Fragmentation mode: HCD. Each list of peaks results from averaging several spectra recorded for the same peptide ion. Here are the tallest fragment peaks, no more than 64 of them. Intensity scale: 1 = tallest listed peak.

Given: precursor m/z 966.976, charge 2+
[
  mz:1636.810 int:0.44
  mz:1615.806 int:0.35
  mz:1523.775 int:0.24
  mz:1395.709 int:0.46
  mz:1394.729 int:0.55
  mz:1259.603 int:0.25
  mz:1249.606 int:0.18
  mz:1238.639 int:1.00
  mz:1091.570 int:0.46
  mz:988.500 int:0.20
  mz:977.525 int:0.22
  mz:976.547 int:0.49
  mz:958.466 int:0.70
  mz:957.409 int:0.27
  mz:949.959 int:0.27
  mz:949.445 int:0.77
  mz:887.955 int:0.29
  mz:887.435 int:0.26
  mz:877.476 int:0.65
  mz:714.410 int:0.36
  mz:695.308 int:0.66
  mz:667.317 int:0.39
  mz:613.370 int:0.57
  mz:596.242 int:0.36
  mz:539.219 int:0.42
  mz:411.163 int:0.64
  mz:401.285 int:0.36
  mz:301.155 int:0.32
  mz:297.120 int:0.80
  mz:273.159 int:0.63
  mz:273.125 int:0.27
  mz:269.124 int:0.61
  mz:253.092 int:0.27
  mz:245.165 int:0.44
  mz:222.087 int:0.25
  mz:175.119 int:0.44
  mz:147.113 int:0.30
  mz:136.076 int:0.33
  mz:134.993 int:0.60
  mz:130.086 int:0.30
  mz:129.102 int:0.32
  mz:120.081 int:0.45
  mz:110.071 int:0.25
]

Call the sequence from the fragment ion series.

A neutral mass of 1931.937 Da follows from the precursor at m/z 966.976 with charge 2+.

Stepping through the y ions from the C-terminus, beginning from water plus a proton (19.018):
y1 175.119: +156.101 = R
y3 401.285: +226.166 = possibly L/I + L/I
y5 613.370: +212.085 = a gap (could be D + P, in either order)
y6 714.410: +101.040 = T
y7 877.476: +163.066 = Y
y8 976.547: +99.071 = V
y9 1091.570: +115.023 = D
y10 1238.639: +147.069 = F
y ion 1394.729: +156.090 = a gap (could be R, or G + V, in either order)
Taking the last y ion from MH+ leaves 538.22 = a gap, left open

b ladder, starting at 1.007 for a proton, read from the N-terminus:
b ion 297.120: +296.113 = a gap, left open
b ion 411.163: +114.043 = N
b ion 539.219: +128.056 = Q
b ion 596.242: +57.023 = G
b ion 695.308: +99.066 = V
b ion 957.409: +262.101 = a gap (could be D + F, in either order)

What the steps support is <296.113>NQGVFDVYT<212.085><226.166>R; they leave the rest open.

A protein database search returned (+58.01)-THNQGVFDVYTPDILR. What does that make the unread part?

296.113 = (+58.01)-TH (calculated 296.112)
212.085 = PD (calculated 212.080)
226.166 = IL (calculated 226.168)
Total: 1931.938 Da calculated, 1931.937 Da from the precursor.

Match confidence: very strong
Annotated peaks:
mz,ion
1238.64,y_10
297.12,b_2
958.47,precursor-NH3++
695.31,b_6
877.48,y_7
411.16,b_3
269.12,a_2
613.37,y_5
1394.73,y_12
976.55,y_8
1091.57,y_9
120.08,imm F
175.12,y_1
1636.81,y_14
539.22,b_4
667.32,a_6
596.24,b_5
714.41,y_6
401.29,y_3
136.08,imm Y
957.41,b_8
887.44,y_15++
110.07,imm H